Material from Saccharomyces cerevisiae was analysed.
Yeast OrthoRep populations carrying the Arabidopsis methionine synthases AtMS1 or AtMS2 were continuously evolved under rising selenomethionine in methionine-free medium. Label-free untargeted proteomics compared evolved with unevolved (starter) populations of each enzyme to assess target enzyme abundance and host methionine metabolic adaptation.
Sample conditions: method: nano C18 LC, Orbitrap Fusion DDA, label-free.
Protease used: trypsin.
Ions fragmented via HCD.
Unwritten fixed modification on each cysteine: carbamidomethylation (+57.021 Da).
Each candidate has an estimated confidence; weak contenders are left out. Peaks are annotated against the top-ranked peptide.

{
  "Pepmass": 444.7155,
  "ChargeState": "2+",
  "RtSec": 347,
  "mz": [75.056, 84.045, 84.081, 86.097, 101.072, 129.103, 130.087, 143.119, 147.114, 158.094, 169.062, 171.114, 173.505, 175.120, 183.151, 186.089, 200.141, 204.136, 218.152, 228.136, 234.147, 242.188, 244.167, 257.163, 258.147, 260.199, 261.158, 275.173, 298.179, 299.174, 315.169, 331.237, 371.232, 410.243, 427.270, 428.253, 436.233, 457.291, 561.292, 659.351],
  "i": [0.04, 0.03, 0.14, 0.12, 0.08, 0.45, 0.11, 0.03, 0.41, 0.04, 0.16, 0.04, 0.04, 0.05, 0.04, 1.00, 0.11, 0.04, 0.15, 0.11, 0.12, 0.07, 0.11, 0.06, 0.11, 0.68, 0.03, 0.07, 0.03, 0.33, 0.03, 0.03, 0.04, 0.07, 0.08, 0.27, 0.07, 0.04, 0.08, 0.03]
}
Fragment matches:
y1: 175.120
y4: 457.291
y6: 659.351
y1-17: 158.094
immonium K-17: 84.081
Candidate: NDSDGPKR
Estimated confidence: very likely, 90%
Chemical formula: C34H57N13O15
Monoisotopic mass: 887.4097 Da
Precursor error: +7.6 ppm
Matched intensity: 5%
Bond coverage: 3 of 7
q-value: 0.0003
Species: Saccharomyces cerevisiae
Measured neutral mass: 887.416 Da